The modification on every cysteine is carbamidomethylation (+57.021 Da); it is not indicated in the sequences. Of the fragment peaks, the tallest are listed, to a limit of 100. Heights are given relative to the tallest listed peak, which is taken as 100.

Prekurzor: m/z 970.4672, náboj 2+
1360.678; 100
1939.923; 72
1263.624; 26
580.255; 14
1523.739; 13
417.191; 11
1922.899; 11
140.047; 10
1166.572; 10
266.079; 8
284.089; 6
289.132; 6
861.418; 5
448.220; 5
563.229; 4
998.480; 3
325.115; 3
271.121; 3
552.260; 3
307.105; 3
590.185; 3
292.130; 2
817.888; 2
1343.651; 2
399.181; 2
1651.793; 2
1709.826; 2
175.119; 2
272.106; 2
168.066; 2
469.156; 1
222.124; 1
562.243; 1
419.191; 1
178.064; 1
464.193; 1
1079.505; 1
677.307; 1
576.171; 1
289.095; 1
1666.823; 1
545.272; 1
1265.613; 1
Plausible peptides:
1) CKQYPPPAHGQIVCER, probability 99%
Elemental formula: C83H130N26O24S2; Error: +0.3 ppm; Intensity explained: 82%; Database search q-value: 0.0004; Source protein: Sushi domain-containing protein (NEMVEDRAFT_v1g232579, A7S1U3); Location: 22-37; Species: Nematostella vectensis; Observed mass: 1938.920 Da; Order not shown by the fragments: C1-K2, P7-A8, G10-V13, C14-E15
Labelled peaks:
- y1, 175.119
- y3, 464.193
- y7, 861.418
- y8, 998.480
- y10, 1166.572
- y11, 1263.624
- y12, 1360.678
- y13, 1523.739
- y14, 1651.793
- b2, 289.132
- b3, 417.191
- b4, 580.255
- b5, 677.307
- b9, 1079.505
- y12-NH3, 1343.651
- y14-NH3++, 817.888
- b2-H2O, 271.121
- b2-NH3, 272.106
- b3-H2O, 399.181
- b4-H2O, 562.243
- b4-NH3, 563.229
- a4, 552.260
- prec, 1939.923
- internal-QY, 292.130

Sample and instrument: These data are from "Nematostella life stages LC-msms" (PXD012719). The sample was obtained from Nematostella vectensis. Eggs dejellied with cysteine; lysis in 8 M urea/ammonium bicarbonate, DTT/iodoacetamide, trypsin digestion, C18 StageTip desalting; nanoUHPLC 180-min gradient on 50 cm PepMap C18, Q Exactive Plus, data-dependent top-15 HCD. Digestion protease: trypsin. Peaks come from MaxQuant's processed lists, in which most multiply charged fragments are given as 1+.